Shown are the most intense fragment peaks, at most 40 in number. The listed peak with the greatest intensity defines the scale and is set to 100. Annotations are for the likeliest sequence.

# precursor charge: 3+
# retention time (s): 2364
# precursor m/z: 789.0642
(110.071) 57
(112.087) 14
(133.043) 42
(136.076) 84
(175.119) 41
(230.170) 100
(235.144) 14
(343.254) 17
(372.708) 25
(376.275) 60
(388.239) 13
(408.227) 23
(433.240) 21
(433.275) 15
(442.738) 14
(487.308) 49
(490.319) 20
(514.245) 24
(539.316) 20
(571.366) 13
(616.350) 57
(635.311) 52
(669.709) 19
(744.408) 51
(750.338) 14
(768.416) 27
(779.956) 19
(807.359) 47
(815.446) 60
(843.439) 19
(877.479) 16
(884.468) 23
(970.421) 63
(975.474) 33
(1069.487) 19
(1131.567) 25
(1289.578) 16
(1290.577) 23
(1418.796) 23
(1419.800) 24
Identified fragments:
mz,ion
376.28,y1 +K[TMT6plex]
490.32,y2 +N
877.48,y5 +NC[Carbamidomethyl]L
514.25,b7^2+
110.07,H immonium
133.04,C(cam) immonium
230.17,intact tag
Peptide call: [TMT6plex]-GQHMSEQFSQVNC[Carbamidomethyl]LNK[TMT6plex]
Est. probability: 90%
Alternatives: none in contention
Modifications: a TMT 6/10/11-plex tag on the N-terminus, carbamidomethylation on C13 and a TMT 6/10/11-plex tag on K16
Chemical formula: C94[13C]8H163N27[15N]2O31S2
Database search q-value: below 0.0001
Species: Mus musculus
Stretches of unproven order: G1-Q7, F8-V11, N12-L14

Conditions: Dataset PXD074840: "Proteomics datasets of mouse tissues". organism=Mus musculus. Experimental condition: strain: C57BL/6N; sex: male and female mixed in TMT set. Proteins were proteolysed with trypsin. The fragmentation method was HCD, and the measurements were made on Orbitrap Exploris 240.